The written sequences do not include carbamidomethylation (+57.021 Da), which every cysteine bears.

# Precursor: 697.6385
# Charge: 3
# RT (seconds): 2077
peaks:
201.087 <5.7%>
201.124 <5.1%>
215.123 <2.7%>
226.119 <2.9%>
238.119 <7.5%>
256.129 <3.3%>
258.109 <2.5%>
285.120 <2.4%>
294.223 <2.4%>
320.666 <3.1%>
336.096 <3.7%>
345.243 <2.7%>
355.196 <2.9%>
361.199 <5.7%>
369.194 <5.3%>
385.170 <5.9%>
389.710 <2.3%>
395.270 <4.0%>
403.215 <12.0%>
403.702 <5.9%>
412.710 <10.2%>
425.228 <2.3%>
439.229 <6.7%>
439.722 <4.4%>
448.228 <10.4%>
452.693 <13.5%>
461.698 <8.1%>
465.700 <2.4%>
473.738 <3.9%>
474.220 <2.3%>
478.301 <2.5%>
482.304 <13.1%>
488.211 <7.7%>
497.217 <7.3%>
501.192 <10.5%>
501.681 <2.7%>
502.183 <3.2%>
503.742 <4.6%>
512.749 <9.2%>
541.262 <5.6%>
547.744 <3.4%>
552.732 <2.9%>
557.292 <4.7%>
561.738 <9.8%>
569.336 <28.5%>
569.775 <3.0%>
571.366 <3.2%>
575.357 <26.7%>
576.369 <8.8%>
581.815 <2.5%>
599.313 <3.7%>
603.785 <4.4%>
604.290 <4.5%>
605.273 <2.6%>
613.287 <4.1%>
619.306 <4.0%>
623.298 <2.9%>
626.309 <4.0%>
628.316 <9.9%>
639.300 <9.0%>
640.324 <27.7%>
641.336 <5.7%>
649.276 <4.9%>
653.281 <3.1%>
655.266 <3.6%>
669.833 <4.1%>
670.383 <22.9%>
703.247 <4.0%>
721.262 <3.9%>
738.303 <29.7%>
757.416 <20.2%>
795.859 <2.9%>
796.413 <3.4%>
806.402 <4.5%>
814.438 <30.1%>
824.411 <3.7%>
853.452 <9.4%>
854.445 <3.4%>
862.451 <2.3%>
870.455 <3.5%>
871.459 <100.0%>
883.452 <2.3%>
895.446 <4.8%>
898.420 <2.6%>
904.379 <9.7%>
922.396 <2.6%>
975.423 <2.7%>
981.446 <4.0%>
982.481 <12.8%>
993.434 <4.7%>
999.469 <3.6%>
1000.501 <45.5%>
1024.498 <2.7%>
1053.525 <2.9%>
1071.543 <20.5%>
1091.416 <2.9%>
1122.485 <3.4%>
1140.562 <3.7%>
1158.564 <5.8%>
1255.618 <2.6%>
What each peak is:
294.223 y2
395.270 y3
482.304 y4
569.336 y5
670.383 y6
757.416 y7
814.438 y8
871.459 y9
1000.501 y10
1071.543 y11
1158.564 y12
1255.618 y13
628.316 y13++
795.859 y16++
501.192 b4
655.266 b6
853.452 y9-H2O
1053.525 y11-H2O
1140.562 y12-H2O
619.306 y13-H2O++
669.833 y14-H3PO4++
403.215 b4-H3PO4
557.292 b6-H3PO4
738.303 b7-H3PO4
922.396 b9-H3PO4
461.698 b9-H3PO4++
501.681 b9-H2O++
993.434 b10-H3PO4
497.217 b10-H3PO4++
561.738 b11-H3PO4++
201.087 int AE
238.119 int PSA-H2O
256.129 int PSA
258.109 int AEG
336.096 int PGT(ph)
385.170 int PSAE
502.183 b9-H2O++ iso1
Match: GNS(ph)R(+6)PGT(ph)PSAEGGSTSSTLR(+6)
Estimated probability: 99%
Modifications: phosphorylation on S3, a heavy SILAC label on R4, phosphorylation on T7 and a heavy SILAC label on R20; Elemental formula: C63[13C]12H129N27O38P2; Theoretical neutral mass: 2089.8870 Da; Precursor error: +3.2 ppm; Share of listed intensity explained: 58%; Bond coverage: 14 of 19; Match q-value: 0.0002; From protein: General transcription factor IIF subunit 1 (GTF2F1, P35269); Residues: 383-402; Residues the ladder does not order: G1-R4, P5-G6, L19-R20

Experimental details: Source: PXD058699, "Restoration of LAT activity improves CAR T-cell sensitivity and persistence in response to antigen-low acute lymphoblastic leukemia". Derived from Homo sapiens. Experimental condition: strain: Jurkat (CD22BBz CAR clone) co-incubated with NALM6; material: cells; time: 15 min co-incubation; extract: phosphopeptides (TiO2 and Fe-NTA enrichment); fraction: high pH fraction 6. Digestion enzyme: trypsin. Recorded with HCD fragmentation (instrument: Q Exactive HF-X).